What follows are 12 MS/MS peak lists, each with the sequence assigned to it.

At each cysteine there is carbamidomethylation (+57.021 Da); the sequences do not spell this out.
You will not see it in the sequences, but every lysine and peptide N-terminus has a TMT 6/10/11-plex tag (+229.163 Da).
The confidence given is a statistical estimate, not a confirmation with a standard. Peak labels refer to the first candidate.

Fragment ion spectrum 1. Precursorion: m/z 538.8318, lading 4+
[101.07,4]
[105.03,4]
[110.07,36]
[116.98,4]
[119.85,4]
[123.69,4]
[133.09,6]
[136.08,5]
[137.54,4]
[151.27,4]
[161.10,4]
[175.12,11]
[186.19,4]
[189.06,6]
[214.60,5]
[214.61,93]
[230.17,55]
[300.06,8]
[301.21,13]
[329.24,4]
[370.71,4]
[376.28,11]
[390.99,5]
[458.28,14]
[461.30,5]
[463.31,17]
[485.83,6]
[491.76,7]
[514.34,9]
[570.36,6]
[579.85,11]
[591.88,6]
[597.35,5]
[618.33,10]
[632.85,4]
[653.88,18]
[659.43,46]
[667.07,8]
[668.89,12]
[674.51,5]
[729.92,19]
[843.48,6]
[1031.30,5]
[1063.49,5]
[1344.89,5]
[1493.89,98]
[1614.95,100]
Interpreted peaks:
* 376.28 = y1+
* 463.31 = y2+
* 659.43 = y4+
* 301.21 = b1+
* 1493.89 = b10+
* 843.48 = internal-PAKTTD
* 230.17 = cleaved tag
Call: APPRPAKTTDPVSK
Est. probability: 90%
Formula: C88[13C]12H169N22[15N]3O26
Matched intensity: 34%
Cleavages seen: 4 of 13
Precursor neutral mass: 2151.298 Da
Residues the ladder does not order: P2-D10, P11-V12

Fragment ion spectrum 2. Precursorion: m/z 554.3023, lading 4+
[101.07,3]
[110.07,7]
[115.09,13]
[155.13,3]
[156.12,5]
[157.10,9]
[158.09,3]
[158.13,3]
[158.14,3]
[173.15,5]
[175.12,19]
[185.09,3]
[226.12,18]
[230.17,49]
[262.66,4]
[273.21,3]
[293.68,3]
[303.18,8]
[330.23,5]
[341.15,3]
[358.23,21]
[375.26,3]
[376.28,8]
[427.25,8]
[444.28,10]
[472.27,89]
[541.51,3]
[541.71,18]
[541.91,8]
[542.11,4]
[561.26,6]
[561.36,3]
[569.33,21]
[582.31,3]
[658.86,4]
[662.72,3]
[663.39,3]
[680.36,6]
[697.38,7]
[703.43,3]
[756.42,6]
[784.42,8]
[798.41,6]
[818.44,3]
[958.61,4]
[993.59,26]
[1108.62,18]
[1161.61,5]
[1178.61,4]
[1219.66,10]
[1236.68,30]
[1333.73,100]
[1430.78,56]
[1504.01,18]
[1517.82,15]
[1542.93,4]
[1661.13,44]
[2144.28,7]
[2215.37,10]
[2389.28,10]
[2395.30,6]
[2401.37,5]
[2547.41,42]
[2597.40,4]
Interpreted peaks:
* 175.12 = y1+
* 993.59 = y7+
* 1108.62 = y8+
* 1236.68 = y9+
* 1333.73 = y10+
* 1430.78 = y11+
* 1517.82 = y12+
* 358.23 = b1+
* 472.27 = b2+
* 569.33 = b3+
* 697.38 = b4+
* 784.42 = b5+
* 158.09 = y1-NH3+
* 703.43 = y4-NH3+
* 1219.66 = y9-NH3+
* 680.36 = b4-NH3+
* 330.23 = a1+
* 444.28 = a2+
* 756.42 = a5+
* 157.10 = internal-SP-CO
* 185.09 = internal-SP
* 226.12 = internal-PQ
* 341.15 = internal-PQD
* 101.07 = immonium Q
* 230.17 = cleaved tag
Call: QNPQSPPQDSSVTSKR
Est. probability: 99%
Formula: C87[13C]8H158N26[15N]2O32
Matched intensity: 64%
Cleavages seen: 10 of 15
Precursor neutral mass: 2213.180 Da
Residues the ladder does not order: S10-K15

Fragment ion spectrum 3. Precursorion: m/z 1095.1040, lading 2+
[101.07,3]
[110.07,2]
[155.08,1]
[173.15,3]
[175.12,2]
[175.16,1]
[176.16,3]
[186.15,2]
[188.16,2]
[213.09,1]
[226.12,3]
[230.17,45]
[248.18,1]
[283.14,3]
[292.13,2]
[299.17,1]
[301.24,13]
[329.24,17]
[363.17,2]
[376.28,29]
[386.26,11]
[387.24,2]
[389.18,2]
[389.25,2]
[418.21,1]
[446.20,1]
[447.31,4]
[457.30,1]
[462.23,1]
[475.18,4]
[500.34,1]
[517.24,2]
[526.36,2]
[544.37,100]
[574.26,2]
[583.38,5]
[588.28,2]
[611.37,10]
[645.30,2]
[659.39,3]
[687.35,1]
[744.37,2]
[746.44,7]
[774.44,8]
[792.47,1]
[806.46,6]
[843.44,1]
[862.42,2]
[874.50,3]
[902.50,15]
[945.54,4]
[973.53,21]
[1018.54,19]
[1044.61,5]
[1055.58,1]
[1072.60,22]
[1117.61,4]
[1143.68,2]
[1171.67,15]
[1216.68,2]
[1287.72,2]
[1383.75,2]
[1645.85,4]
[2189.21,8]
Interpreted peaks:
* 376.28 = y1+
* 447.31 = y2+
* 544.37 = y3+
* 659.39 = y4+
* 806.46 = y5+
* 1018.54 = y7+
* 1117.61 = y8+
* 1216.68 = y9+
* 1287.72 = y10+
* 329.24 = b1+
* 386.26 = b2+
* 611.37 = b4+
* 774.44 = b5+
* 902.50 = b6+
* 973.53 = b7+
* 1072.60 = b8+
* 1171.67 = b9+
* 1383.75 = b11+
* 1645.85 = b13+
* 526.36 = y3-H2O+
* 1055.58 = b8-NH3+
* 301.24 = a1+
* 583.38 = a4+
* 746.44 = a5+
* 874.50 = a6+
* 945.54 = a7+
* 1044.61 = a8+
* 1143.68 = a9+
* 2189.21 = precursor+
* 155.08 = internal-GP
* 213.09 = internal-PD
* 226.12 = internal-PQ
* 283.14 = internal-GPQ
* 292.13 = internal-QY
* 299.17 = internal-QAV
* 363.17 = internal-YQA
* 389.18 = internal-PQY
* 446.20 = internal-GPQY
* 475.18 = internal-PDFD
* 517.24 = internal-PQYQ
* 588.28 = internal-PQYQA
* 687.35 = internal-PQYQAV
* 101.07 = immonium Q
* 230.17 = cleaved tag
Call: VGPQYQAVVPDFDPAK
Est. probability: 99%
Formula: C96[13C]8H159N21[15N]2O28
Matched intensity: 92%
Cleavages seen: 13 of 15
Precursor neutral mass: 2188.193 Da
Residues the ladder does not order: P3-Q4, P10-D11

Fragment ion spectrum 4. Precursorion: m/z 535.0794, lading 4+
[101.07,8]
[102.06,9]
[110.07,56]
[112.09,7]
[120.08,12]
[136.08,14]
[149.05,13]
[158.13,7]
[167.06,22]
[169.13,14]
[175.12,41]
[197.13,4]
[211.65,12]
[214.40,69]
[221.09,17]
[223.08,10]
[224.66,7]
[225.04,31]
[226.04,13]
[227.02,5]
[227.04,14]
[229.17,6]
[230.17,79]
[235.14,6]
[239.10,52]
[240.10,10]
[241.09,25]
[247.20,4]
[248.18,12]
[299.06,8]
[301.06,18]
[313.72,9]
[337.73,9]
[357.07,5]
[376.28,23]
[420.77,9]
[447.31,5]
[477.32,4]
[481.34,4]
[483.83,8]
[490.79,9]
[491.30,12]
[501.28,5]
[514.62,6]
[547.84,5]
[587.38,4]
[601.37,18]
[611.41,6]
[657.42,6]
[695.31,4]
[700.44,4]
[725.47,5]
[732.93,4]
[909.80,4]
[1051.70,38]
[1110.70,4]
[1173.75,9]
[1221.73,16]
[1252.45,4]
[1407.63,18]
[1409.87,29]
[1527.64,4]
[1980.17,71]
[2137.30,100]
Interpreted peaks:
* 175.12 = y1+
* 337.73 = y4++
* 490.79 = b4++
* 1221.73 = b6+
* 657.42 = y4-NH3+
* 2137.30 = precursor+
* 101.07 = immonium Q
* 102.06 = immonium E
* 112.09 = immonium R-NH3
* 136.08 = immonium Y
* 230.17 = cleaved tag
Call: KYTELQLEAAKR
Est. probability: 85%
Formula: C88[13C]12H168N21[15N]3O26
Matched intensity: 28%
Cleavages seen: 4 of 11
Precursor neutral mass: 2136.288 Da
Residues the ladder does not order: K1-E4, L5-Q6, L7-E8, A9-K11

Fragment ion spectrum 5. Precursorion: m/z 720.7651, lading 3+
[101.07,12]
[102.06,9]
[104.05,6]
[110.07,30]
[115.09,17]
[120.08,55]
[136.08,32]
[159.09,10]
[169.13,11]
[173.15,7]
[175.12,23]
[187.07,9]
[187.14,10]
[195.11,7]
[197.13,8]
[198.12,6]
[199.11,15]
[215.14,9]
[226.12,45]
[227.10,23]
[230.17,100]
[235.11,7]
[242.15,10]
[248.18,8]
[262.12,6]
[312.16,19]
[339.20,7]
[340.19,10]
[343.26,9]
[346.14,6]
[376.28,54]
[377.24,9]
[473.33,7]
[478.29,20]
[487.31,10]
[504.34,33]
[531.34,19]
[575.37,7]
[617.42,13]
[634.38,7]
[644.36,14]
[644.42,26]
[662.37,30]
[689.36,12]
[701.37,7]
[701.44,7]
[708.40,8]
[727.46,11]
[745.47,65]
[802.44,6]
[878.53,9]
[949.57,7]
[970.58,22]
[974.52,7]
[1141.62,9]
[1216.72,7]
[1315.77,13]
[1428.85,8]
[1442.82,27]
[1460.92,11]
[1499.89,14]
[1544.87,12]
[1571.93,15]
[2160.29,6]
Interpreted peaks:
* 376.28 = y1+
* 504.34 = y2+
* 617.42 = y3+
* 878.53 = y5+
* 949.57 = y6+
* 343.26 = b1+
* 531.34 = b3+
* 644.42 = b4+
* 745.47 = b5+
* 970.58 = b7+
* 487.31 = y2-NH3+
* 727.46 = b5-H2O+
* 2160.29 = precursor+
* 339.20 = internal-PQI
* 101.07 = immonium Q
* 120.08 = immonium F
* 230.17 = cleaved tag
Call: ISTITPQIQAFNLQK
Est. probability: 99%
Formula: C93[13C]8H168N22[15N]2O27
Matched intensity: 43%
Cleavages seen: 10 of 14
Precursor neutral mass: 2159.273 Da
Residues the ladder does not order: S2-T3, P6-Q7, I8-Q9, F11-N12

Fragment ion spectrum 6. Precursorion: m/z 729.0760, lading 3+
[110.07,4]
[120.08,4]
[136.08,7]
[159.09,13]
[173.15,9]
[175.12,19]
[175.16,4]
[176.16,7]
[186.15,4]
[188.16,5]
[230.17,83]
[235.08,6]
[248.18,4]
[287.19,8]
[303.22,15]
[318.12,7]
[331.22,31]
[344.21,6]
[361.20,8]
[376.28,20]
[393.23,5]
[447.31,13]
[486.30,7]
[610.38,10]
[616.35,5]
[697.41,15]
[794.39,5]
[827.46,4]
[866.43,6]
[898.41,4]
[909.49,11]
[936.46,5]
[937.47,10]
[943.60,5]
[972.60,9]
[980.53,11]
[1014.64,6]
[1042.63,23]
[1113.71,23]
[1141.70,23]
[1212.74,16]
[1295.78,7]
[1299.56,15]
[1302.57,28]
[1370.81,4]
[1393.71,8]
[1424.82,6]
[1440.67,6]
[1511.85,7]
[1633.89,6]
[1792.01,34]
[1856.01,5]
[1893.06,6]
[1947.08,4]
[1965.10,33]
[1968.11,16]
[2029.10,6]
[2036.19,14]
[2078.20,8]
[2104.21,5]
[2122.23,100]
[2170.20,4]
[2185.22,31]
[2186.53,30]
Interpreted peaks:
* 376.28 = y1+
* 447.31 = y2+
* 610.38 = y3+
* 697.41 = y4+
* 331.22 = b1+
* 486.30 = b5++
* 1042.63 = b6+
* 1141.70 = b7+
* 1212.74 = b8+
* 909.49 = y6-CH4SO+
* 980.53 = y7-CH4SO+
* 1295.78 = b9-CH4SO+
* 1424.82 = b10-CH4SO+
* 1511.85 = b11-CH4SO+
* 303.22 = a1+
* 1014.64 = a6+
* 1113.71 = a7+
* 2185.22 = precursor+
* 136.08 = immonium Y
* 230.17 = cleaved tag
Call: TPGKEAVAM[Oxidation]ESYAK
Est. probability: 99%
Formula: C88[13C]12H164N19[15N]3O29S
Matched intensity: 42%
Cleavages seen: 9 of 13
Precursor neutral mass: 2184.206 Da
Residues the ladder does not order: P2-E5, M9-E10

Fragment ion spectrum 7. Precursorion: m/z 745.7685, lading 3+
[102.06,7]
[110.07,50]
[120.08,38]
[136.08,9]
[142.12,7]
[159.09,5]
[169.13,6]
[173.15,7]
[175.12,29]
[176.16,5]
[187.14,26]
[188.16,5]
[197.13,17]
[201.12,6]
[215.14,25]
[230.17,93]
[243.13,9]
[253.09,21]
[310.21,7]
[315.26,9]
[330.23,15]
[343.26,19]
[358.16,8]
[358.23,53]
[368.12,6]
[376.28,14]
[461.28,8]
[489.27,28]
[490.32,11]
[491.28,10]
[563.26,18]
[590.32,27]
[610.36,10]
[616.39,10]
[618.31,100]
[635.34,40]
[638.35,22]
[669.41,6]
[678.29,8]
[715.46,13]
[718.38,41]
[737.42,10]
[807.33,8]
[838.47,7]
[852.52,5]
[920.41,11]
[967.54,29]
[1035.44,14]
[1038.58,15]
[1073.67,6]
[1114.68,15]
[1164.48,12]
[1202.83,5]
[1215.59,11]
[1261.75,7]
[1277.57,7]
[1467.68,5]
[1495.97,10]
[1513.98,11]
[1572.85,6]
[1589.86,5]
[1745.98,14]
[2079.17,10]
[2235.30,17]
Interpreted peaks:
* 175.12 = y1+
* 1073.67 = y7+
* 1745.98 = y13+
* 343.26 = b1+
* 490.32 = b2+
* 315.26 = a1+
* 2235.30 = precursor+
* 102.06 = immonium E
* 120.08 = immonium F
* 230.17 = cleaved tag
Call: LFPGFEIETVKNNLR
Est. probability: 90%
Formula: C98[13C]8H169N23[15N]2O27
Matched intensity: 22%
Cleavages seen: 4 of 14
Precursor neutral mass: 2234.284 Da
Residues the ladder does not order: P3-E8, T9-L14

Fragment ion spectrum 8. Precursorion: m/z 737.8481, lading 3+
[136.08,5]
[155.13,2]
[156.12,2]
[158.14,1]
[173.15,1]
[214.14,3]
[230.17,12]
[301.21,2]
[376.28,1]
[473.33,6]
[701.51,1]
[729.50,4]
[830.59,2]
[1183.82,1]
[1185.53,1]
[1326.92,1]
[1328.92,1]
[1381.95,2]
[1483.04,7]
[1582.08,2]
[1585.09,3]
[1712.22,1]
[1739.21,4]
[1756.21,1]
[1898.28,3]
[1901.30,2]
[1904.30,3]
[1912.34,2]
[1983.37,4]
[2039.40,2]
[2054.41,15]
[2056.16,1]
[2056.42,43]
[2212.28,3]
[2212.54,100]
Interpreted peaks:
* 376.28 = y1+
* 473.33 = y2+
* 830.59 = y3+
* 1483.04 = y7+
* 301.21 = b1+
* 729.50 = b3+
* 1183.82 = b5+
* 1381.95 = b7+
* 1739.21 = b8+
* 701.51 = a3+
* 230.17 = cleaved tag
Call: AAKPKVVKPK
Est. probability: 90%
Formula: C90[13C]20H192N19[15N]5O21
Matched intensity: 17%
Cleavages seen: 6 of 9
Precursor neutral mass: 2210.522 Da
Residues the ladder does not order: A2-K3, P4-K5

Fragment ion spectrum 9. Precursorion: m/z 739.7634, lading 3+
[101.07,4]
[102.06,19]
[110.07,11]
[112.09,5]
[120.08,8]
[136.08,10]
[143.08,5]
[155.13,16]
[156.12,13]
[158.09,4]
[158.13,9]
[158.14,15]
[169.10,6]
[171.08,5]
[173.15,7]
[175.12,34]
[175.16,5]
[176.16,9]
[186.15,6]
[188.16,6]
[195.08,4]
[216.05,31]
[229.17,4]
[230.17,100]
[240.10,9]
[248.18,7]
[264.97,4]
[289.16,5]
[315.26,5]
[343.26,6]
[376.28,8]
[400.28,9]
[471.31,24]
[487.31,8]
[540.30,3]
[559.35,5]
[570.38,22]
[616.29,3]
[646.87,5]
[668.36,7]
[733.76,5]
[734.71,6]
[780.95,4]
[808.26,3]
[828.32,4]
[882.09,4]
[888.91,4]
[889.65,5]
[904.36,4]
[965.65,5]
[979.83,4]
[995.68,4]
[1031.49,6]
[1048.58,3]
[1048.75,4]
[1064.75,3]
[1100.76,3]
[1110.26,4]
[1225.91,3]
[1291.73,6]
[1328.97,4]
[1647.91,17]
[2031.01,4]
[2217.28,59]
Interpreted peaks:
* 175.12 = y1+
* 1291.73 = y9+
* 1647.91 = y13+
* 343.26 = b1+
* 400.28 = b2+
* 471.31 = b3+
* 570.38 = b4+
* 158.09 = y1-NH3+
* 315.26 = a1+
* 733.76 = precursor-H2O+++
* 2217.28 = precursor+
* 101.07 = immonium Q
* 112.09 = immonium R-NH3
* 120.08 = immonium F
* 230.17 = cleaved tag
Call: LGAVPATSGPTTFKQQR
Est. probability: 90%
Formula: C93[13C]8H167N25[15N]2O28
Matched intensity: 48%
Cleavages seen: 6 of 16
Precursor neutral mass: 2216.268 Da
Residues the ladder does not order: P5-S8, G9-Q16

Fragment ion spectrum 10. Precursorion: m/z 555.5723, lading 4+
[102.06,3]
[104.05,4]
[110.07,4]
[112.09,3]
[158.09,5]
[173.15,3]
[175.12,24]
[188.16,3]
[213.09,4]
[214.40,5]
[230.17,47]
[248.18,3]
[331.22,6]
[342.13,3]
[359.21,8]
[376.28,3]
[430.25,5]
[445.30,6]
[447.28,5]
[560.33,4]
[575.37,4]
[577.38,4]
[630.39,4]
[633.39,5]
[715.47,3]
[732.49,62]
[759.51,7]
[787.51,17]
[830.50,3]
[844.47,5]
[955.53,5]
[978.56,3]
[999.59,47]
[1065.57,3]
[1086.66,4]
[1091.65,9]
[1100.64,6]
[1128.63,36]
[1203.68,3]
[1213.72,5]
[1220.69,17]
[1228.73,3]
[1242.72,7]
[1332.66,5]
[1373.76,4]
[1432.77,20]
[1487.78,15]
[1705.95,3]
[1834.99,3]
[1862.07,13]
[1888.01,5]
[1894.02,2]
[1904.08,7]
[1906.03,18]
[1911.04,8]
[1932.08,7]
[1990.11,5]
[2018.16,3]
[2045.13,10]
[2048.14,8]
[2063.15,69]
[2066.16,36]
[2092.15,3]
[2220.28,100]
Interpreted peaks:
* 175.12 = y1+
* 732.49 = y4+
* 978.56 = y6+
* 1091.65 = y7+
* 1220.69 = y8+
* 1432.77 = y10+
* 359.21 = b1+
* 430.25 = b2+
* 787.51 = b3+
* 999.59 = b5+
* 1128.63 = b6+
* 1487.78 = b9+
* 1932.08 = b11+
* 158.09 = y1-NH3+
* 715.47 = y4-NH3+
* 830.50 = y5-NH3+
* 331.22 = a1+
* 759.51 = a3+
* 1100.64 = a6+
* 1904.08 = a11+
* 213.09 = internal-PD
* 342.13 = internal-PDE
* 445.30 = internal-SK
* 560.33 = internal-DSK
* 102.06 = immonium E
* 104.05 = immonium M
* 112.09 = immonium R-NH3
* 230.17 = cleaved tag
Call: EAKPDELMDSKLR
Est. probability: 95%
Formula: C88[13C]12H170N21[15N]3O29S
Matched intensity: 51%
Cleavages seen: 9 of 12
Precursor neutral mass: 2218.260 Da
Residues the ladder does not order: P4-D5, M8-D9, S10-K11

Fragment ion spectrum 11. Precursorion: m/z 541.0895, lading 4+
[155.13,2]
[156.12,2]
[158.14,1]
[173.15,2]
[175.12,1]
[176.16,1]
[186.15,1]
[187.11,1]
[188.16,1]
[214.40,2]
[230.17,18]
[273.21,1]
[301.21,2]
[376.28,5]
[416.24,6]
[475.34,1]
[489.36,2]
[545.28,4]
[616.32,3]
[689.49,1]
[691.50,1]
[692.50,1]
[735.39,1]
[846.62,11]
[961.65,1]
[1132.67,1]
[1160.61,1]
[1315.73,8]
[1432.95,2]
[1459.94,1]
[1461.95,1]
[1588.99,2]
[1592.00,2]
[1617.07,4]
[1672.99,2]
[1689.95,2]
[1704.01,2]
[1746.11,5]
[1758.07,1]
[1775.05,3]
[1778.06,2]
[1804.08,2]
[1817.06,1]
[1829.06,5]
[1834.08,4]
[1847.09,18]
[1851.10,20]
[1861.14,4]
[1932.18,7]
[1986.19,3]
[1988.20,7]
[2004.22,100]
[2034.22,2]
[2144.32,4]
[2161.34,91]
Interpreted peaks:
* 376.28 = y1+
* 489.36 = y2+
* 846.62 = y3+
* 961.65 = y4+
* 1432.95 = y6+
* 1617.07 = y8+
* 1746.11 = y9+
* 1861.14 = y10+
* 301.21 = b1+
* 416.24 = b2+
* 545.28 = b3+
* 616.32 = b4+
* 1315.73 = b8+
* 1672.99 = b9+
* 273.21 = a1+
* 2161.34 = precursor+
* 230.17 = cleaved tag
Call: ADEALNKDKIK
Est. probability: 99%
Formula: C85[13C]16H173N19[15N]4O27
Matched intensity: 44%
Cleavages seen: 9 of 10
Precursor neutral mass: 2160.329 Da
Residues the ladder does not order: N6-K7

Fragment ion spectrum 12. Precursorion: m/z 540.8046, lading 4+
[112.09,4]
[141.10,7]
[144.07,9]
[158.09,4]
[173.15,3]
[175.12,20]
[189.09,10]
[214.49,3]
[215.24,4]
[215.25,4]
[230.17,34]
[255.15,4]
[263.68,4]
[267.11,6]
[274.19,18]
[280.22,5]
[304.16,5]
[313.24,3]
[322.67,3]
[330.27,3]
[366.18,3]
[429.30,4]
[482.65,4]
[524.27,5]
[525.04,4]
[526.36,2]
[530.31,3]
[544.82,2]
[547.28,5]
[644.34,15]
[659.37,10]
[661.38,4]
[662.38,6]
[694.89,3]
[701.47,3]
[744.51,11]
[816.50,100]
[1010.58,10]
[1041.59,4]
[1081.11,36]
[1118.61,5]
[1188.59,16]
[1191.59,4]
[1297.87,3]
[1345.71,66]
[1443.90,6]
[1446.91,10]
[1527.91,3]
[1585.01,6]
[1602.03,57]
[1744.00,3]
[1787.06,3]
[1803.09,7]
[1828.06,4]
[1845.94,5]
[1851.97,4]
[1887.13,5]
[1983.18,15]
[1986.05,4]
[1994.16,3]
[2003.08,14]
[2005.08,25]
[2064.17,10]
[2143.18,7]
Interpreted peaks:
* 175.12 = y1+
* 1118.61 = y7+
* 701.47 = b2+
* 816.50 = b3+
* 1527.91 = b7+
* 158.09 = y1-NH3+
* 112.09 = immonium R-NH3
* 230.17 = cleaved tag
Call: KNDPEKQNENTR
Est. probability: 90%
Formula: C82[13C]12H157N24[15N]3O30
Matched intensity: 26%
Cleavages seen: 5 of 11
Precursor neutral mass: 2159.189 Da
Residues the ladder does not order: K1-N2, P4-E5, K6-Q7, N8-T11

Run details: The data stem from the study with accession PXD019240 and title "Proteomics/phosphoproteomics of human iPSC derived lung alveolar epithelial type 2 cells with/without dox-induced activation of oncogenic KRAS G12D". Organism of origin: Homo sapiens. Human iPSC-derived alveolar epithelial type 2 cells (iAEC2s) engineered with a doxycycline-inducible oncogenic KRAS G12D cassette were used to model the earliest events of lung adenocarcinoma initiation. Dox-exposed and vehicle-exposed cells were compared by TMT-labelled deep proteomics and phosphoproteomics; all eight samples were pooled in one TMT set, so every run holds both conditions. Proteins were subjected to digestion with trypsin. Acquisition was done on Q Exactive HF-X. Fragment m/z values are singly charged equivalents where a charge could be assigned, and as recorded otherwise.